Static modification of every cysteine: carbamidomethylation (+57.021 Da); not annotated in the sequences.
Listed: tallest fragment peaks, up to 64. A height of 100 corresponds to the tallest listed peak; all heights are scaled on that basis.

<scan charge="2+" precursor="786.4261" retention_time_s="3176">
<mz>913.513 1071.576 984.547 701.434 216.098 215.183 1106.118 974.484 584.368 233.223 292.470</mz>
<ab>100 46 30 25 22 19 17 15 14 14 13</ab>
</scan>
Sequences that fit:
1. LATNTSAPDLK(+72.02)NVR | very low, 35%
Peak identities:
  701.434 y5
  913.513 y7
  984.547 y8
  1071.576 y9
  216.098 int(TN)

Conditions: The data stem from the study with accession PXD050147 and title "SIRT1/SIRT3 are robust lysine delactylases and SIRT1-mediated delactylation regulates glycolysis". Species sampled: Homo sapiens. Experimental condition: strain: HepG2; material: cells; health: hepatoblastoma; genotype: SIRT1 knockout; extract: lysine lactylation peptide enrichment (pan anti-Kla). Digestion protease: trypsin. The peptide ions were fragmented by HCD; the mass spectrometer was Q Exactive HF.